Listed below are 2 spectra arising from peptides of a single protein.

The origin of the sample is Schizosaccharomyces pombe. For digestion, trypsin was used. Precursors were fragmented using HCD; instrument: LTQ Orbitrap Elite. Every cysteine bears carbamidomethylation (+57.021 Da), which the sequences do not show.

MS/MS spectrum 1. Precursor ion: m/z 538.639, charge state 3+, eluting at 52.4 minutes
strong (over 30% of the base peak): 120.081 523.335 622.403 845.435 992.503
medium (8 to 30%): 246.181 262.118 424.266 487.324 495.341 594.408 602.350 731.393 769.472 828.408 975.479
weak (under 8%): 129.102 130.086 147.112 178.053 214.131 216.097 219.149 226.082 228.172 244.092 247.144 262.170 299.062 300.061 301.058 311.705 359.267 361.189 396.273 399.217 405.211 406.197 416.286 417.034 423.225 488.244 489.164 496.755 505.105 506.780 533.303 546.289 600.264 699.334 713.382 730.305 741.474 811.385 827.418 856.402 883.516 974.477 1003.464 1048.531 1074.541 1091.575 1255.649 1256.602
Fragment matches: y1 +K 147.112, y2 +V 246.181, y3 +I 359.267, y4 +G 416.286, y5 +A 487.324, y6 +D 602.350, y7 +E 731.393, y8 +N 845.435, y8++ 423.225, y9 +F 992.503, y9++ 496.755, y10 +V 1091.575, y10++ 546.289, b2 +RG 214.131, b4 +PL 424.266, b5 +V 523.335, b5++ 262.170, b6 +V 622.403, b6++ 311.705, b7 +F 769.472, b8 +N 883.516, b9++ +E 506.780, b12 +DAG 1255.649, y1-H2O 129.102, y1-NH3 130.086, y2-H2O 228.172, y7-H2O 713.382, y8-H2O 827.418, y8-NH3 828.408, y9-NH3 975.479, y9-NH3++ 488.244, y10-NH3 1074.541, a4 396.273, a5 495.341, a6 594.408, a7 741.474, int NE-CO 216.097, int VF-CO 219.149, int NE-H2O 226.082, int NE 244.092, int VF 247.144, int FN 262.118, int VFN 361.189, F immonium 120.081
Top candidate: RGPLVVFNEDAGIVK
Probability: 99%

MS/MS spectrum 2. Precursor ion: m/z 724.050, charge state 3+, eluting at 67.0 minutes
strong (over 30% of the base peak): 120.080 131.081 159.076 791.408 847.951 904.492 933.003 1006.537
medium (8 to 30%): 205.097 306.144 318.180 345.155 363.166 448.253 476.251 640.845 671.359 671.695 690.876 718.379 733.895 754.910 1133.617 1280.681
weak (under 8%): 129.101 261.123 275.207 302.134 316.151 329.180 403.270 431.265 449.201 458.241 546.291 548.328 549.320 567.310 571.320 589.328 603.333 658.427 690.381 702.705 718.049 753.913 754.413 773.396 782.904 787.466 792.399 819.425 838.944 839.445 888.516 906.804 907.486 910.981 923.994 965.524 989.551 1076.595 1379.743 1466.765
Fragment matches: y2 +KK 275.207, y6 658.427, y7 +E 787.466, y8 +T 888.516, y9 +T 989.551, y10 +S 1076.595, y11 +G 1133.617, y11++ 567.310, y12 +F 1280.681, y12++ 640.845, y13 +V 1379.743, y13++ 690.381, y14++ +S 733.895, y16++ +LD 847.951, y17++ +L 904.492, y18++ +G 933.003, y19++ +F 1006.537, y19+++ 671.359, b2 +SA 159.076, b3 +F 306.144, b4 +G 363.166, b5 +L 476.251, b6 +L 589.328, y1-H2O 129.101, y15-NH3++ 782.904, y16-H2O++ 838.944, y16-NH3++ 839.445, y18-H2O++ 923.994, b4-H2O 345.155, b5-H2O 458.241, b6-H2O 571.320, a2 131.081, a5 448.253, prec-H2O+++ 718.049, prec-NH3+++ 718.379, int FG 205.097, int DSV 302.134, int LDS 316.151, int FGL 318.180, int FGLL 431.265, int DSVF 449.201, F immonium 120.080, y19+++ isotope 671.695
Top candidate: SAFGLLDSVFGSTTEAAQLKK
Probability: 99%

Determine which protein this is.
Large ribosomal subunit protein uL4A (rpl402, P35679).

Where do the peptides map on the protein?
RGPLVVFNEDAGIVK (205-219), SAFGLLDSVFGSTTEAAQLKK (255-275).

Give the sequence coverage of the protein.
36 of 363 residues (10%).